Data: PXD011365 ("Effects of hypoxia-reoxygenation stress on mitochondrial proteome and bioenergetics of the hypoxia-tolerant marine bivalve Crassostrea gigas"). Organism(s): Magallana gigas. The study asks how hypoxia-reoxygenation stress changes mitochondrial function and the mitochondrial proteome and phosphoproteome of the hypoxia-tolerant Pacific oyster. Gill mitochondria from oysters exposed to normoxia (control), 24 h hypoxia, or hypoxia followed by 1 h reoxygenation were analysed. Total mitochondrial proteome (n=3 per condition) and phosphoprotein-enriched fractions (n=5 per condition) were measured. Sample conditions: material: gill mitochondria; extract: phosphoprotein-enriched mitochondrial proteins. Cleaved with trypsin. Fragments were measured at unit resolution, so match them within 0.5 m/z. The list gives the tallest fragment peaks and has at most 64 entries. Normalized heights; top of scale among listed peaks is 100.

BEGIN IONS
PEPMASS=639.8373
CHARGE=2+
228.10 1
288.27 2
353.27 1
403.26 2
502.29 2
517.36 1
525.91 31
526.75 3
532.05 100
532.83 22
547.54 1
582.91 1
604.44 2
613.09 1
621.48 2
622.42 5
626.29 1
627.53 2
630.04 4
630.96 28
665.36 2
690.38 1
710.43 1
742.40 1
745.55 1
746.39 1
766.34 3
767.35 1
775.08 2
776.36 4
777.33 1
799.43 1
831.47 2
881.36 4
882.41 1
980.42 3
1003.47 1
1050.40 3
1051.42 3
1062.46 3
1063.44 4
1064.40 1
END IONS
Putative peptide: QGIVDTYVVER
Est. probability: 90%
Modified residues: none; Bond coverage: 5 of 10; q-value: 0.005; Precursor neutral mass: 1277.660 Da
Assigned peaks: [(630.96, "p-H2O++"), (881.36, "y7"), (766.34, "y6"), (980.42, "y8"), (403.26, "y3"), (502.29, "y4"), (767.35, "y6 M+1"), (882.41, "y7 M+1")]